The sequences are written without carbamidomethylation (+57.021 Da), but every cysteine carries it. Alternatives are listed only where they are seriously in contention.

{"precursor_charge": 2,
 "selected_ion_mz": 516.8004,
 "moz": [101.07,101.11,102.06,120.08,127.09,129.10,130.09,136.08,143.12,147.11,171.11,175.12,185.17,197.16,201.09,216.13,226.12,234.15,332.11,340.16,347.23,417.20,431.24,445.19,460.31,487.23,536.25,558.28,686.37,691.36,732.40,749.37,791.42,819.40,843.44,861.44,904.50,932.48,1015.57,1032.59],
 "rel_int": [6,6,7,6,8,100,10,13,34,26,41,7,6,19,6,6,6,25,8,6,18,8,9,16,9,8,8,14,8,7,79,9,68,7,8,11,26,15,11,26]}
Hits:
* KITDDILSK: firm, 99%
Formula: C45H81N11O16
Mass error: -0.0 ppm
Matched intensity: 50%
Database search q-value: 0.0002
Organism: Trypanosoma brucei
Measured neutral mass: 1031.586 Da
Residues whose order the peaks leave open: T3-D5
Assigned peaks:
a1+	101.11
y1-H2O+	129.10
y1-NH3+	130.09
y1+	147.11
y2-H2O+	216.13
y2+	234.15
internal-TDD	332.11
y3+	347.23
internal-ITDD	445.19
y4+	460.31
b6+	686.37
y7+	791.42
y8+	904.50
precursor+	1032.59

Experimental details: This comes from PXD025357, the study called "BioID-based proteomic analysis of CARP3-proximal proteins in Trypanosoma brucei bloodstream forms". The biological material was derived from Trypanosoma brucei. Conditions of this sample: material: cells; time: bloodstream form. Protein digestion was performed with trypsin. Acquisition was done on Q Exactive. Fragments with a clear isotope pattern were recalculated as singly charged ions.